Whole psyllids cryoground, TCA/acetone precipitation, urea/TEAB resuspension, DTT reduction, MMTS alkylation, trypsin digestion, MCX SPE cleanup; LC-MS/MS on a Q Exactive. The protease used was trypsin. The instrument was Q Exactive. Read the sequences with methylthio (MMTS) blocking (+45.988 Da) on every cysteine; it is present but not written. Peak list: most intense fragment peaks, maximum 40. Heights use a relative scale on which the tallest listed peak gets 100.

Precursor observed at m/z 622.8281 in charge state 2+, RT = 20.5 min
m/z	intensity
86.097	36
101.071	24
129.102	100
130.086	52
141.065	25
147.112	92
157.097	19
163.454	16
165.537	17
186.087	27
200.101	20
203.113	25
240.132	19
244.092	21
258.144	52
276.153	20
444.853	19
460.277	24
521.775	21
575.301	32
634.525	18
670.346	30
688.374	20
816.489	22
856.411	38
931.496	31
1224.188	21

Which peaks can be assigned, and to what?
147.112 y1 +K, 276.153 y2 +E, 460.277 y4 +AL, 575.301 y5 +D, 816.489 y7 +KI, 931.496 y8 +D, 186.087 b3 +GGA, 670.346 b7, 856.411 b9 +DA, 129.102 y1-18, 130.086 y1-17, 258.144 y2-18, 521.775 y9-17^2+, 200.101 int AQ, 244.092 int QD, 86.097 L/I immonium, 101.071 Q immonium

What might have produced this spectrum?
GGAQDKIDALEK [0.99]

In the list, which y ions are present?
y1, y2, y4, y5, y7 and y8.

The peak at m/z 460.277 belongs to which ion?
It is y4 at m/z 460.277: the last 4 residues (ALEK), charge 1+.

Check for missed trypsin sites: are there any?
1 left uncut: after K6.

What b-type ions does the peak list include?
b3, b7 and b9.